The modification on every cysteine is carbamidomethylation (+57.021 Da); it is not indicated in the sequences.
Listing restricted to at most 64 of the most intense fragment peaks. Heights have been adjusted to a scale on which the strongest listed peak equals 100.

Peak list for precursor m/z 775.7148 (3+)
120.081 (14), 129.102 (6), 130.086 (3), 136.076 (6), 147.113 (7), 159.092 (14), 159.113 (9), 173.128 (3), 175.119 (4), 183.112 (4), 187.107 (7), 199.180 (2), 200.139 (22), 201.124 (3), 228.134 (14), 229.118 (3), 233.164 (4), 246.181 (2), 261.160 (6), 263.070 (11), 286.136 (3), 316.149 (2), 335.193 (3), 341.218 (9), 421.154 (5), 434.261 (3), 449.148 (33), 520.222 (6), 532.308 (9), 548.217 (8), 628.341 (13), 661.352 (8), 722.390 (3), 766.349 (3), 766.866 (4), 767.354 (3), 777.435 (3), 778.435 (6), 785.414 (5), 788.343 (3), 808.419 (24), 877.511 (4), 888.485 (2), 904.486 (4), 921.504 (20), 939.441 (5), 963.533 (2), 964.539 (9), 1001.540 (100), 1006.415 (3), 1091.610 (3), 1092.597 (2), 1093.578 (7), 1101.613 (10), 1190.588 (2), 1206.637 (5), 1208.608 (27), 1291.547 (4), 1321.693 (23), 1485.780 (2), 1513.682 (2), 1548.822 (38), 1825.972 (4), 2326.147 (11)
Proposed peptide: SVEEASNAM(+15.99)ALDGIIFEGTQVK 99%
Monoisotopic mass: 2324.1206 Da; Error: +0.8 ppm; Share of listed intensity explained: 22%; Precursor neutral mass: 2324.123 Da; Residues the ladder does not order: S1-V2, E4-A8, M9-A10, G18-Q20
What each peak is: 808.419 [y(7)] | 921.504 [y(8)] | 120.081 [imm. F] | 159.113 [a(2)] | 532.308 [y(5)] | 661.352 [y(6)] | 147.113 [y(1)] | 187.107 [b(2)] | 129.102 [y(1)-H2O] | 1206.637 [y(11)] | 1291.547 [b(13)] | 788.343 [b(8)] | 130.086 [y(1)-NH3] | 1006.415 [b(10)] | 1091.610 [y(10)] | 246.181 [y(2)] | 316.149 [b(3)]

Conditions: Biological source: Nicotiana benthamiana. Digestion enzyme: trypsin. Fragment peaks have been charge-reduced to 1+ wherever their charge could be determined.